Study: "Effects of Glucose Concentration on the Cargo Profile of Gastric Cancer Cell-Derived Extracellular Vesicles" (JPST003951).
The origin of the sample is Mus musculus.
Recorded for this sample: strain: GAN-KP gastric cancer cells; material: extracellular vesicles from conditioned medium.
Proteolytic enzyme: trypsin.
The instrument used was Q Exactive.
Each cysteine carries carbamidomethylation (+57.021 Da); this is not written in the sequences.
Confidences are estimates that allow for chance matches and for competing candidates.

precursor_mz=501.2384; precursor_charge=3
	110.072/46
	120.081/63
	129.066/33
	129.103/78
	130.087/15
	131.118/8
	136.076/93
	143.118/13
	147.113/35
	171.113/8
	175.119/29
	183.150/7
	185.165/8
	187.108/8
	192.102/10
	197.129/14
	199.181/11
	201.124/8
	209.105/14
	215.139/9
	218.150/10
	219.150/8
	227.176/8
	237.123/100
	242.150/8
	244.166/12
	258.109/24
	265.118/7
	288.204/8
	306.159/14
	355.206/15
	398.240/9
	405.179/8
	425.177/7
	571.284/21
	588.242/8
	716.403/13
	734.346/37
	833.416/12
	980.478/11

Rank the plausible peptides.
TYGAEFVYSEHAK
Conf.: 99%

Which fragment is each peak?
147.113 y1 | 218.150 y2 | 355.206 y3 | 571.284 y5 | 734.346 y6 | 833.416 y7 | 980.478 y8 | 265.118 b2 | 129.103 y1-H2O | 130.087 y1-NH3 | 201.124 y2-NH3 | 237.123 a2 | 129.066 int(GA) | 209.105 int(HA) | 258.109 int(GAE) | 405.179 int(GAEF) | 425.177 int(SEHA) | 110.072 immonium H | 120.081 immonium F | 136.076 immonium Y